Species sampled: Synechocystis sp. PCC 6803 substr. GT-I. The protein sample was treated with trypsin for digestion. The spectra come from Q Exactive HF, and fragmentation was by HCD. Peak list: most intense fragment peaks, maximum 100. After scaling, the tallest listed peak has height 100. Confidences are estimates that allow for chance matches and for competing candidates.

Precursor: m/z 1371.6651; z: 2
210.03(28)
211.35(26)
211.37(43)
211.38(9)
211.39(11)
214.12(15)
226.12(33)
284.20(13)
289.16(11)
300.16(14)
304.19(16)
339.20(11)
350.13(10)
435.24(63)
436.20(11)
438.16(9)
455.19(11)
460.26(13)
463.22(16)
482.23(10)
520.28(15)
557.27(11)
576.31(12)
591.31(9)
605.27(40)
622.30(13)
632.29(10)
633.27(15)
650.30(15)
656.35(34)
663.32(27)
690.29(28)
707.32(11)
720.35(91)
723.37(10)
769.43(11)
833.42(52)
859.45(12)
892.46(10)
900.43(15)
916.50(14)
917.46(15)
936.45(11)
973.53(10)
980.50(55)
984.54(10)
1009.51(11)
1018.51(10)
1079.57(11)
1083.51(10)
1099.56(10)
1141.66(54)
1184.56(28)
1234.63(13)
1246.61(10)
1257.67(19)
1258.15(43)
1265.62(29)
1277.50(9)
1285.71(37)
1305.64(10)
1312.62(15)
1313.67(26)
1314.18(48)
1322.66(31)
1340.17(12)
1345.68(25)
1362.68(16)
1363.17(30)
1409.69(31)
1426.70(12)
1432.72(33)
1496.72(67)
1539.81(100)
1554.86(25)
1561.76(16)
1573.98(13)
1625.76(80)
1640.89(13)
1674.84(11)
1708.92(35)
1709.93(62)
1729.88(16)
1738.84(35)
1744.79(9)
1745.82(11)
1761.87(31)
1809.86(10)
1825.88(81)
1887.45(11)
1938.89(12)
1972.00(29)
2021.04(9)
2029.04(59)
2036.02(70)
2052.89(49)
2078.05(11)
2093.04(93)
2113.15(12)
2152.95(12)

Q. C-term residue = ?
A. R (arginine).

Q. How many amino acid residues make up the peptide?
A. It contains 27 residues.

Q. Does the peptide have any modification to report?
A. Yes, it carries oxidation on M25.

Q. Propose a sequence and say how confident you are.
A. FGMSNLGPISLESSGGEVFLGGGLM(+15.99)NR 0.99

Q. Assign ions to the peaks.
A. y2 +NR (289.16), y3 +M(+15.99) (436.20), y6 +GGL (663.32), y7 +G (720.35), y8 +L (833.42), y9 +F (980.50), y10 +V (1079.57), y12 +GE (1265.62), y13 +G (1322.66), y14 +S (1409.69), y15 +S (1496.72), y16 +E (1625.76), y17 +L (1738.84), y18 +S (1825.88), y20 +PI (2036.02), y20++ (1018.51), y21 +G (2093.04), b6 (650.30), b7 +G (707.32), b9 +PI (917.46), b12 +SLE (1246.61), y7-CH4SO (656.35), y8-CH4SO (769.43), y9-CH4SO (916.50), y13-NH3 (1305.64), y15-CH4SO (1432.72), y16-CH4SO (1561.76), y17-CH4SO (1674.84), y20-H2O++ (1009.51), y21-CH4SO (2029.04), b6-H2O (632.29), b6-NH3 (633.27), b7-NH3 (690.29), b9-NH3 (900.43), b11-H2O (1099.56), b18-NH3 (1745.82), a6 (622.30), p-NH3++ (1363.17)

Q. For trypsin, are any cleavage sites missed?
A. There are none.

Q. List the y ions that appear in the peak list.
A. y2, y3, y6, y7, y8, y9, y10, y12, y13, y14, y15, y16, y17, y18, y20 and y21.